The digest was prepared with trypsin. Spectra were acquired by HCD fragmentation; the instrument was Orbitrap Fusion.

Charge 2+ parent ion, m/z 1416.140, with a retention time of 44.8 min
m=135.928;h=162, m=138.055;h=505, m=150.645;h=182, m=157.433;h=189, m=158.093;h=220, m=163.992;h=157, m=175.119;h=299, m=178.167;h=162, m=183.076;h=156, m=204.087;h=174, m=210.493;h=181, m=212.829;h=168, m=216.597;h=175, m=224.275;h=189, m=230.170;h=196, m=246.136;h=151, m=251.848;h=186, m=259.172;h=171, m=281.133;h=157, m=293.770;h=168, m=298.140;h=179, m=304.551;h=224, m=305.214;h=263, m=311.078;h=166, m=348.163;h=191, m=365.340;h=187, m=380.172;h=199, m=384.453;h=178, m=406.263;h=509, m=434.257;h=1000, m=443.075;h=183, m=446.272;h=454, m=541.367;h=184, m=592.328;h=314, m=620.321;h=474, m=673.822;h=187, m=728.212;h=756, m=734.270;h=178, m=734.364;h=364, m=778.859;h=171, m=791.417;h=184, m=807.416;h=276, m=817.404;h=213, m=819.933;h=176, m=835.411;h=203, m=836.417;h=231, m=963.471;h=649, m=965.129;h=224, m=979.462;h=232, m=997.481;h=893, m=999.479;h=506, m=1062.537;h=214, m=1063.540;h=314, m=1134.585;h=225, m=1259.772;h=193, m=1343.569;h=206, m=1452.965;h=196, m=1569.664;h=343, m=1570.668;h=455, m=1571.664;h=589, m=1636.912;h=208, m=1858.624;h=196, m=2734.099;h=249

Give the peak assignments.
175.119: y1+
446.272: y4+
997.481: y8+
1343.569: y11+
1569.664: y13+
434.257: b1+
620.321: b3+
734.364: b4+
835.411: b5+
963.471: b6+
1062.537: b7+
158.093: y1-NH3+
979.462: y8-H2O+
817.404: b5-H2O+
406.263: a1+
592.328: a3+
807.416: a5+
298.140: internal-AEP
305.214: tag ion
1570.668: y13+ M+1
1571.664: y13+ M+2

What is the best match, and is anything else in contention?
1) (+304.21)-EGENTQVAEPEAC(+57.02)DQMYESLAR	99%

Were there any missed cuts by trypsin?
No.

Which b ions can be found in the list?
b1, b3, b4, b5, b6 and b7.